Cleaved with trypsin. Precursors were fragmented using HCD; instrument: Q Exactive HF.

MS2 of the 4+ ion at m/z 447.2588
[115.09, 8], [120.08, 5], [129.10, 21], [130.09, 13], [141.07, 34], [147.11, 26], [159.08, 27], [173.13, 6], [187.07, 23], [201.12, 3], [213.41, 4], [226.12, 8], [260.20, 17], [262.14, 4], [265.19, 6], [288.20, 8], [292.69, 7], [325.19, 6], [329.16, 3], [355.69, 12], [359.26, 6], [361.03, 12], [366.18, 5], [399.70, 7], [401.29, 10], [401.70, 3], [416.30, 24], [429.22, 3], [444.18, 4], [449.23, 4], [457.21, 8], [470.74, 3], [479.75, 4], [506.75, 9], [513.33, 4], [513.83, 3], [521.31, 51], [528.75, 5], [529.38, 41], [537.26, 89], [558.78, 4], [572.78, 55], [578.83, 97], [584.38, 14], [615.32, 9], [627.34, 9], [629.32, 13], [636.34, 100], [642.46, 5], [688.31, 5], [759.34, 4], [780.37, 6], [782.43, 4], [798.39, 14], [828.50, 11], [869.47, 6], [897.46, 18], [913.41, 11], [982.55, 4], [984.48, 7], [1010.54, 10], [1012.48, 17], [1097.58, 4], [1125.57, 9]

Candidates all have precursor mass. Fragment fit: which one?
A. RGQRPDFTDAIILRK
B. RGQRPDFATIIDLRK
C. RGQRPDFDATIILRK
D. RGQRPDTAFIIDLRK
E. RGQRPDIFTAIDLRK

Answer: A

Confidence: 99%
Peak identities:
147.11	y1 +K
416.30	y3 +LR
529.38	y4 +I
265.19	y4 2+
642.46	y5 +I
355.69	b6 2+
429.22	b7 2+ +F
479.75	b8 2+ +T
537.26	b9 2+ +D
572.78	b10 2+ +A
629.32	b11 2+ +I
129.10	y1-H2O
130.09	y1-NH3
470.74	b8-H2O 2+
528.75	b9-NH3 2+
120.08	F immonium
Probable second peptide in the scan: ADDGRPFPQVIK, charge 3, m/z 448.24; its peaks: b2 187.07, y2 260.20, y3 359.26, y5 584.38, b7 759.34, y7 828.50